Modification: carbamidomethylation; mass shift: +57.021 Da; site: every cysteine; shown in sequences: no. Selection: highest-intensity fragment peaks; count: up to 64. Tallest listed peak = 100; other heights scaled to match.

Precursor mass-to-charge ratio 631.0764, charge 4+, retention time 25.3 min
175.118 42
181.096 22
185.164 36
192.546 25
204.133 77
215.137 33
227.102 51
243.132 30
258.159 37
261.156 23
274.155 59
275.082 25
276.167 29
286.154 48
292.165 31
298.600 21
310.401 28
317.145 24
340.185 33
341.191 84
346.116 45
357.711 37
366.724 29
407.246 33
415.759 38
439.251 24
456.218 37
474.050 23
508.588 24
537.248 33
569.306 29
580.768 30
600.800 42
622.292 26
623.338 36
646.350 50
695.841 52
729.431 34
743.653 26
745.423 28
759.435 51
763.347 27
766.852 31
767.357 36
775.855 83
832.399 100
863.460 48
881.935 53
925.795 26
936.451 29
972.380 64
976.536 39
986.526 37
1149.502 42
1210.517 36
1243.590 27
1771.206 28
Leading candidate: KYKPEIVLCNAIDDRHIDHGK, 0.99
Chemical formula: C110H177N33O33S
Monoisotopic mass: 2520.2907 Da
Cleavages seen: 11 of 20
Species: Flavobacterium johnsoniae
Measured neutral mass: 2520.276 Da
Peaks accounted for: 204.133 is y2, 274.155 is b2-H2O, 292.165 is b2, 340.185 is int(PEI), 341.191 is y3, 346.116 is int(CNA), 439.251 is int(PEIV), 456.218 is y4, 569.306 is y5, 623.338 is b10++, 646.350 is b5, 695.841 is y12++, 759.435 is b6, 766.852 is y13-H2O++, 767.357 is y13-H2O++ isotope, 775.855 is y13++, 832.399 is y14++, 881.935 is y15++

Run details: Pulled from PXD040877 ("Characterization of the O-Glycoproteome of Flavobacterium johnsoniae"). Sample species: Flavobacterium johnsoniae UW101. The sample: strain: UW101; material: soluble fraction; extract: SDS-PAGE gel bands, trypsin digest. The digesting enzyme was trypsin. Instrument: Orbitrap Fusion Lumos.